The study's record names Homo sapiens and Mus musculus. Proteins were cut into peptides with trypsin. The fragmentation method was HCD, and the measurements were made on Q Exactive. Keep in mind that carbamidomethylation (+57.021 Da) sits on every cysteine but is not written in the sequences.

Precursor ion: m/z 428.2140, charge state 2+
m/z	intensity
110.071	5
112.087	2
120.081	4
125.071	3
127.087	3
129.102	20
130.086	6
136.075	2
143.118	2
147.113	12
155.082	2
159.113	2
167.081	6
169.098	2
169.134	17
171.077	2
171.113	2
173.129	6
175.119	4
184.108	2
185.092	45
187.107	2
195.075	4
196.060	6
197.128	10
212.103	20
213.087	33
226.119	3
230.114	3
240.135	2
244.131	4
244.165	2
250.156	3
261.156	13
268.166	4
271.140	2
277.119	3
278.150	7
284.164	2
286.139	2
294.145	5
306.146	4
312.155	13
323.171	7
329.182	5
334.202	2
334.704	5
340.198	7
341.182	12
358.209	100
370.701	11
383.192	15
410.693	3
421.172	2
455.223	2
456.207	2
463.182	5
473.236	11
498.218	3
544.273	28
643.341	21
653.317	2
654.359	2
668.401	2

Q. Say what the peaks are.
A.
- 129.102: y1-H2O
- 130.086: y1-NH3
- 143.118: internal-VA-CO
- 147.113: y1
- 169.134: internal-PV-CO
- 171.113: internal-VA
- 184.108: internal-PN-CO
- 185.092: a2
- 195.075: b2-H2O
- 197.128: internal-PV
- 212.103: internal-PN
- 213.087: b2
- 244.131: y2-NH3
- 261.156: y2
- 268.166: internal-PVA
- 284.164: a3
- 286.139: internal-VAD
- 294.145: b3-H2O
- 312.155: b3
- 340.198: y3-H2O
- 341.182: y3-NH3
- 358.209: y3
- 370.701: y7^2
- 383.192: b4
- 455.223: y4-H2O
- 456.207: y4-NH3
- 473.236: y4
- 498.218: b5
- 544.273: y5
- 643.341: y6

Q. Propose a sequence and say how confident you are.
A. DPVADPNK [99%]

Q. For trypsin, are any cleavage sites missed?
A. Count: 0.

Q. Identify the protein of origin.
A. Nicotinamide phosphoribosyltransferase (NAMPT, P43490, Homo sapiens), residues 416 to 423; it is shared, with other genes numbering 1.